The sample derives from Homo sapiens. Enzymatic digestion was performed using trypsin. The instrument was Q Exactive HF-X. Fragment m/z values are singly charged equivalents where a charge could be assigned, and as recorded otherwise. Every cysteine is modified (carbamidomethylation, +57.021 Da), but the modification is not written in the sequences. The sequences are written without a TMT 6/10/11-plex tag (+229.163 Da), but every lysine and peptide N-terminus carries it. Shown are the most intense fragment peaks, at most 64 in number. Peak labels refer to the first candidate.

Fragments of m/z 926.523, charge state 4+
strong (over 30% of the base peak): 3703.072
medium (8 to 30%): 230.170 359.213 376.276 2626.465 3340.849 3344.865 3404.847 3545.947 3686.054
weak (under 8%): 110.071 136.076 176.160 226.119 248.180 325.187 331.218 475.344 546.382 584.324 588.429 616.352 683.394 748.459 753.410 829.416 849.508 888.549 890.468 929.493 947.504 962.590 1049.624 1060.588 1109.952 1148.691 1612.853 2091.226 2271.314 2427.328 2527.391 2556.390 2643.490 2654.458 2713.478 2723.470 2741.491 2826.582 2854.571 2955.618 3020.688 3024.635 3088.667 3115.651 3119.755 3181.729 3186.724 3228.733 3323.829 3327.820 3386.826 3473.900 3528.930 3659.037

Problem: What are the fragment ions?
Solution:
136.076	imm. Y
230.170	tag ion
325.187	int PQV
331.218	a1
359.213	b1
376.276	y1
475.344	y2
584.324	b3
588.429	y3
683.394	b4
748.459	y4
849.508	y5
929.493	b6-H2O
947.504	b6
962.590	y6
1049.624	y7
1060.588	b7
1148.691	y8
1612.853	b12
2091.226	y14
2427.328	b17
2626.465	y19-NH3
2643.490	y19
2654.458	b19
2713.478	a20
2723.470	b20-H2O
2741.491	b20
2826.582	a21
2854.571	b21
2955.618	b22
3020.688	y22
3115.651	b23
3119.755	y23
3228.733	b24
3327.820	b25
3344.865	y25
3703.072	parent

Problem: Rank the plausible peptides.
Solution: EPQVYTLPPSRDELTKNQVSLTCLVK (prob. 0.99)

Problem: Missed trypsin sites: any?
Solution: 2 missed: after R11 and K16.

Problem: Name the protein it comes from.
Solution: Immunoglobulin gamma-1 heavy chain (P0DOX5), residues 347 to 372 (not unique: other genes encoding it, 1).

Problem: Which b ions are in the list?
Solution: b1, b3, b4, b6, b7, b12, b17, b19, b20, b21, b22, b23, b24 and b25.